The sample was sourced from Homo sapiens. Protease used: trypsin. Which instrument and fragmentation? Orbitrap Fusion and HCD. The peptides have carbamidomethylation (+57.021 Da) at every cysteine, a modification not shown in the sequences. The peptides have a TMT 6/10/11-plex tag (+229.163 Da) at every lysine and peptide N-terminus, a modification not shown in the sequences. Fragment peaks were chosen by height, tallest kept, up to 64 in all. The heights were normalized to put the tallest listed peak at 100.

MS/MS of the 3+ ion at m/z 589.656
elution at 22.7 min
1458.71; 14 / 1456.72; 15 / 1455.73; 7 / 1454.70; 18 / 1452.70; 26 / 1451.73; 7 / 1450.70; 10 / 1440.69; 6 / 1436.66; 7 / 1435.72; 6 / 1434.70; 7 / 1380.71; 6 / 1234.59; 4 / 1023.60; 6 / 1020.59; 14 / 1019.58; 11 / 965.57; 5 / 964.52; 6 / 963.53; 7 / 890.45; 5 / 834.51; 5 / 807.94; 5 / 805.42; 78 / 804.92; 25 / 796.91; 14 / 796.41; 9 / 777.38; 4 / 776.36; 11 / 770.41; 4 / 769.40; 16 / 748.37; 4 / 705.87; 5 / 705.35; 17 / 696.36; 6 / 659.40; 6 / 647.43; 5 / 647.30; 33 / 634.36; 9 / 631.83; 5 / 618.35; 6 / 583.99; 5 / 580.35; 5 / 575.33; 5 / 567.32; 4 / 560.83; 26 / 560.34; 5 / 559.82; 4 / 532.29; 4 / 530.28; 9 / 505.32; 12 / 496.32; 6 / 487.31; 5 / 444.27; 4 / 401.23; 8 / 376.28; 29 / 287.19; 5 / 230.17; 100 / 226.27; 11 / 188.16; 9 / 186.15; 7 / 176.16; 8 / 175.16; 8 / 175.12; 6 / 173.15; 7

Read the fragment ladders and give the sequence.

The neutral mass is 1765.946 Da for the 3+ precursor at m/z 589.656.

y ions, from the C-terminus, starting at water plus a proton (19.018):
y1 376.28: +357.26 = K(+229.16)
y2 505.32: +129.04 = E
y3 634.36: +129.04 = E
Between the last y ion and the whole peptide (MH+): 1132.59 = a gap of unknown composition

For the b series, read from the N-terminus and start from a proton (1.007):
b1 287.19: +286.18 = G with the terminal +229.16
b2 401.23: +114.04 = N
b4 647.30: +246.07 = possibly D + M (order not shown)
b5 776.36: +129.06 = E

Between the cleavages of b 776.36 and y 634.36, by the precursor mass: 357.24 = K(+229.16)

The steps fix GN{246.07}EKEEK, where a mass stands for residues that they leave open.

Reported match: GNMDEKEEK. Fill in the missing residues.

246.07: MD, 246.067 by calculation
Calculated mass 1765.949 Da; observed 1765.946 Da.

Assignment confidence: firm, 99%
Interpreted peaks: tag ion 230.17; b1 287.19; y1 376.28; b2 401.23; y2-H2O 487.31; y4^2 496.32; y2 505.32; y5^2 560.83; y6^2 618.35; b7^2 631.83; y3 634.36; b4 647.30; b8^2 696.36; b5 776.36